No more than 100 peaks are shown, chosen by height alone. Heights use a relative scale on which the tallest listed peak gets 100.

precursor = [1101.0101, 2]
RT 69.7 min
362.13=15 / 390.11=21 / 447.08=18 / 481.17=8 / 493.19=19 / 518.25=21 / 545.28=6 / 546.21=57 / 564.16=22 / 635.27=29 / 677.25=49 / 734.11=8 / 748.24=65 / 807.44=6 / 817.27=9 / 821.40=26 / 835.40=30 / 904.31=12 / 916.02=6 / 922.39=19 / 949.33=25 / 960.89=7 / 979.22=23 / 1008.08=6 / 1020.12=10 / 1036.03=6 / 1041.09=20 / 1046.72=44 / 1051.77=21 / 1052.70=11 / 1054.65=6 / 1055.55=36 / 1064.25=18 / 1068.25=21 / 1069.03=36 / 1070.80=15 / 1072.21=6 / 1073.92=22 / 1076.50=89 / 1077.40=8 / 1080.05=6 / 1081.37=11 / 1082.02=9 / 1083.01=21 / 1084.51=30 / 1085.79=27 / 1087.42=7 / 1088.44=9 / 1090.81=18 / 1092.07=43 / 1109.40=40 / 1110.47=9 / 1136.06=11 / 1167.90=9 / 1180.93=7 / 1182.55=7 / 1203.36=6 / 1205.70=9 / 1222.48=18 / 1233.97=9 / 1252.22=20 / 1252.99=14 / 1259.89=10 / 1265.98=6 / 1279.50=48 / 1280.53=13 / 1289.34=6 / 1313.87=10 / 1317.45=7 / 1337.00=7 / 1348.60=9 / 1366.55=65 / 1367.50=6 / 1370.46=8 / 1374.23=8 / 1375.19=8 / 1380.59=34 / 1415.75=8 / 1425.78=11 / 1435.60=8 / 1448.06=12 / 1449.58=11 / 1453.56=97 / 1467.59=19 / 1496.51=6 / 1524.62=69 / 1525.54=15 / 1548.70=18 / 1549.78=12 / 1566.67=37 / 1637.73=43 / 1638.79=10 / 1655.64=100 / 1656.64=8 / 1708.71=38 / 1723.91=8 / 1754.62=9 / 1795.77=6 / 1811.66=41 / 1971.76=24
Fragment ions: 493.19 y4, 564.16 y5 +A, 635.27 y6 +A, 821.40 y8 +SV, 949.33 y9 +Q, 1109.40 y10 +C(cam), 1222.48 y11 +L, 1279.50 y12 +G, 1366.55 y13 +S, 1453.56 y14 +S, 1524.62 y15 +A, 1655.64 y16 +M, 1754.62 y17 +V, 1811.66 y18 +G, 390.11 b1 +(tmt)-C(cam), 447.08 b2 +G, 546.21 b3 +V, 677.25 b4 +M, 748.24 b5 +A, 835.40 b6 +S, 922.39 b7 +S, 1380.59 b11, 1467.59 b12 +S, 1566.67 b13 +V, 1637.73 b14 +A, 1708.71 b15 +A, 1795.77 b16 +S, 1348.60 y13-H2O, 1435.60 y14-H2O, 817.27 b6-H2O, 904.31 b7-H2O, 1449.58 b12-H2O, 1548.70 b13-H2O, 362.13 a1, 518.25 a3, 807.44 a6, 1092.07 precursor-H2O 2+, 1110.47 y10 isotope, 1280.53 y12 isotope, 1367.50 y13 isotope, 1525.54 y15 isotope, 1549.78 b13-H2O isotope, 1638.79 b14 isotope, 1656.64 y16 isotope
Best hit: (tmt)-C(cam)GVMASSGLC(cam)QSVAASC(cam)AR (0.99)
Chemical formula: C83[13C]4H150N27[15N]O30S4
Calculated mass: 2200.0060 Da
Error: -0.2 ppm
Share of listed intensity explained: 61%
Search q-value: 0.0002
Observed mass: 2200.006 Da
Order taken from the database: C17-R19

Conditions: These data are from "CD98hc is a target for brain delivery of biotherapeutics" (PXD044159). The sample derives from Homo sapiens. Protein cleavage by trypsin. Mass spectrometer Orbitrap Fusion, fragmentation CID. Fragments were measured at unit resolution, so match them within 0.5 m/z.